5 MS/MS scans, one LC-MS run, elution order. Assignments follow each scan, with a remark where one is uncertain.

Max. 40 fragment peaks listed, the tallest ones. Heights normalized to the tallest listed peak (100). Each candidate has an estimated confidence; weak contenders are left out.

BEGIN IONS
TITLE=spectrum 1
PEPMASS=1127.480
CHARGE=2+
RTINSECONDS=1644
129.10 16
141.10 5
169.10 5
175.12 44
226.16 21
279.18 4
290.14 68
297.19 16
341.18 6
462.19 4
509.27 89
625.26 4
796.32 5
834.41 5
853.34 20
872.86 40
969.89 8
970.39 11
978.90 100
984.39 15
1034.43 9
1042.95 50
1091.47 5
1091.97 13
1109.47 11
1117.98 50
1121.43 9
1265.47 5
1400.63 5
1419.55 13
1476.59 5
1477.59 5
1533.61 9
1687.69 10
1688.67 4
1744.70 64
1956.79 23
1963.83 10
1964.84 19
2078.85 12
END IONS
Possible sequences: {"APKPDGPGGGPGGSHMGGNYGDDR isolated at M+1": "strong"}
Explained peaks: a2 141.10, b2 169.10, y1 175.12, internal PK 226.16, b3-H2O 279.18, y2 290.14, b3 297.19, internal KPD 341.18, y4 462.19, b5 509.27, y5 625.26, y7 796.32, b10 834.41, y8 853.34, y19++ 872.86, y21-H2O++ 969.89, y21-NH3++ 970.39, y21++ 978.90, y9 984.39, y22-NH3++ 1034.43, y22++ 1042.95, y23++ 1091.47, y23++ isotope 1091.97, precursor-H2O++ 1117.98, y10 1121.43, y12 1265.47, b16 1400.63, y14 1419.55, y15 1476.59, y15 isotope 1477.59, y16 1533.61, y18 1687.69, y19 1744.70, y21 1956.79, b22 1963.83, b22 isotope 1964.84, b23 2078.85

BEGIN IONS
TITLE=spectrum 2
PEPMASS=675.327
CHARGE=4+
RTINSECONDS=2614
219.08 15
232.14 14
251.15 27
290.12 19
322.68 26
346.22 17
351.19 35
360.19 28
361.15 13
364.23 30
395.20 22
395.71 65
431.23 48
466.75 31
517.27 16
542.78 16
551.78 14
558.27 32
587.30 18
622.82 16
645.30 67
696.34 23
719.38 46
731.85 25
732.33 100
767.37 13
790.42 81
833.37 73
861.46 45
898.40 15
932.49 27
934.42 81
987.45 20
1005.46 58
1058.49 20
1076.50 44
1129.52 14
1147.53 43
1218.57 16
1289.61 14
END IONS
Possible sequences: {"HLLPNSGAAATSAAM[+15.9949]AAAAATTSSYYGR": "very strong"}
Explained peaks: internal AM[+15.9949] 219.08, y2 232.14, b2 251.15, internal AAM[+15.9949] 290.12, b6-H2O++ 322.68, b3-H2O 346.22, b7-H2O++ 351.19, b7++ 360.19, internal AAM[+15.9949]A 361.15, b3 364.23, y3 395.20, b8++ 395.71, b9++ 431.23, b10++ 466.75, b11++ 517.27, b12-H2O++ 551.78, y4 558.27, b13-H2O++ 587.30, b14-H2O++ 622.82, y5 645.30, b15-H2O++ 696.34, b7 719.38, b16-H2O++ 731.85, y6 732.33, b17-H2O++ 767.37, b8 790.42, y7 833.37, b9 861.46, b10 932.49, y8 934.42, y9-H2O 987.45, y9 1005.46, y10-H2O 1058.49, y10 1076.50, y11-H2O 1129.52, y11 1147.53, y12 1218.57, y13 1289.61

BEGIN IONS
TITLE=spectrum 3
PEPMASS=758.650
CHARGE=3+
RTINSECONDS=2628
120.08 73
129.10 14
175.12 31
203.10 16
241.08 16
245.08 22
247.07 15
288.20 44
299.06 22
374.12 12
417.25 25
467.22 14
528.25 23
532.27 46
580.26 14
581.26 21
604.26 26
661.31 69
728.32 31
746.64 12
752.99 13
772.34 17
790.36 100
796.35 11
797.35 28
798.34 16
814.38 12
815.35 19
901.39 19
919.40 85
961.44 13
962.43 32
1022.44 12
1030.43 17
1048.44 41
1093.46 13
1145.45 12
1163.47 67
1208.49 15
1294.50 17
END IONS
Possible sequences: {"QPDKEFSFMDEEEEDEIR isolated at M+1": "moderate", "Q[+0.9840]PDKEFSFMDEEEEDEIR": "very weak"}
Explained peaks (best match): F immonium 120.08, y1 175.12, internal DE 245.08, internal MD 247.07, y2 288.20, internal DEE 374.12, y3 417.25, y4 532.27, b5-NH3 581.26, b10-H2O++ 604.26, y5 661.31, b6-NH3 728.32, y6-H2O 772.34, y6 790.36, b7-H2O 814.38, b7-NH3 815.35, y7-H2O 901.39, y7 919.40, b8-H2O 961.44, b8-NH3 962.43, y8-H2O 1030.43, y8 1048.44, b9-NH3 1093.46, y9-H2O 1145.45, y9 1163.47, b10-NH3 1208.49, y10 1294.50

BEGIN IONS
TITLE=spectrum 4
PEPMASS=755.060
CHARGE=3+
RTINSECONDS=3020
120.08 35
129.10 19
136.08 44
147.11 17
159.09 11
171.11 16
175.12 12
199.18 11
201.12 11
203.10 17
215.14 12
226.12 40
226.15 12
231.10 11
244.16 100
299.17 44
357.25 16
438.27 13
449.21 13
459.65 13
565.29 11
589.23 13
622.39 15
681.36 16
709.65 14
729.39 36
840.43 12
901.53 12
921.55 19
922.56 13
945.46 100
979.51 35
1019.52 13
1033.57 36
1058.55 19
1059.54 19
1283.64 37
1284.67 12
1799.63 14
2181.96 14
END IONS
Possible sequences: {"LGQPLLNENPQLSEGWEIPK isolated at M+1": "moderate", "LGQPLLNEN[+0.9840]PQLSEGWEIPK": "very weak", "LGQPLLN[+0.9840]ENPQLSEGWEIPK": "very weak"}
Explained peaks (best match): y1-H2O 129.10, y1 147.11, W immonium 159.09, b2 171.11, internal LS 201.12, internal QP 226.12, y2-H2O 226.15, y2 244.16, b3 299.17, y3 357.25, internal PLLN 438.27, b6 622.39, internal PLLNEN 681.36, y6 729.39, y8 945.46, b9 979.51, y9 1058.55, b10-NH3 1059.54, y11 1283.64

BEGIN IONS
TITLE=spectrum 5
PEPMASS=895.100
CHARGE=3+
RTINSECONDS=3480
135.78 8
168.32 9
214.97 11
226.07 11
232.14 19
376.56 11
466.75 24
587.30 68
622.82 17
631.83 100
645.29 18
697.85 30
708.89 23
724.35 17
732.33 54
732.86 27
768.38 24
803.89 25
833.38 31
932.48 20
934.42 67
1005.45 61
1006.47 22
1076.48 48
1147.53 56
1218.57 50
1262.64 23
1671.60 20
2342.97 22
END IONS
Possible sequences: {"HLLPNSGAAATSAAMAAAAATTSSYYGR isolated at M+1": "strong"}
Explained peaks: y2 232.14, b10++ 466.75, b13-H2O++ 587.30, b14-H2O++ 622.82, b14++ 631.83, y5 645.29, b16-NH3++ 724.35, y6 732.33, b16++ 732.86, b17++ 768.38, b18++ 803.89, y7 833.38, b10 932.48, y8 934.42, y9 1005.45, y10 1076.48, y11 1147.53, y12 1218.57, b14 1262.64

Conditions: The biological source of the sample is Homo sapiens. The digestion used trypsin. Fragmentation | HCD.